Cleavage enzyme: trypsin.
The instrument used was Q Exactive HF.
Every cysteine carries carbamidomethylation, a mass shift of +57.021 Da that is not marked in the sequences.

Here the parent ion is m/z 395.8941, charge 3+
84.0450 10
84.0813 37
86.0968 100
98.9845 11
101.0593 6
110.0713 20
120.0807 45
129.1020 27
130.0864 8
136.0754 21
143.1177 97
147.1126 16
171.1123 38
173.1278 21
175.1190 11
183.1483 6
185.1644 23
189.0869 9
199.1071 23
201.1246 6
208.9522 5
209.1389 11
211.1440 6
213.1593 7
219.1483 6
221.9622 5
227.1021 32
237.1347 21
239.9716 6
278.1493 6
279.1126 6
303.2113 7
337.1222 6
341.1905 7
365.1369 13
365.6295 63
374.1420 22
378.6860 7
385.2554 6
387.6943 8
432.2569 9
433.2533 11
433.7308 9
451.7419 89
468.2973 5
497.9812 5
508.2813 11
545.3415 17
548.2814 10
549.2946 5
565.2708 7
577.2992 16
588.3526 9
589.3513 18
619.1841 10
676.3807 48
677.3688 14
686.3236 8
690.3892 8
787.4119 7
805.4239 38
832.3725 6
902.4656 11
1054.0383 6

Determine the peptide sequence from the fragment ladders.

The precursor's neutral mass is 1184.660 Da, given m/z 395.8941 and charge 3+.

y ladder (C-terminus first), start = water + proton (19.018):
y1 147.1126: +128.0948 = K
y2 303.2113: +156.0987 = R
y3 432.2569: +129.0456 = E
y4 545.3415: +113.0846 = L/I
y5 676.3807: +131.0392 = M
y6 805.4239: +129.0432 = E
y7 902.4656: +97.0417 = P
From the end of the y ladder to the whole peptide (MH+): 283.20 = an unread stretch

Reading, N- to C-terminus: [283.20 Da]PEMLERK (unresolved stretches are given as masses). L is written for L/I.

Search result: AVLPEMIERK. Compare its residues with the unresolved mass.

- AVL: calculated 283.190, observed 283.20
The peptide's calculated mass is 1184.659 Da.

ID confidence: 99%
Matched peaks:
y1 147.1126
y2 303.2113
y3 432.2569
y4 545.3415
y5 676.3807
y6 805.4239
y7 902.4656
y7^2 451.7419
y8^2 508.2813
b2 171.1123
y1-H2O 129.1020
y1-NH3 130.0864
y6-H2O 787.4119
a2 143.1177
LP-CO internal 183.1483
VL-CO internal 185.1644
PE-CO internal 199.1071
LP internal 211.1440
VL internal 213.1593
PE internal 227.1021
E-H2O immonium 84.0450
K-NH3 immonium 84.0813
L/I immonium 86.0968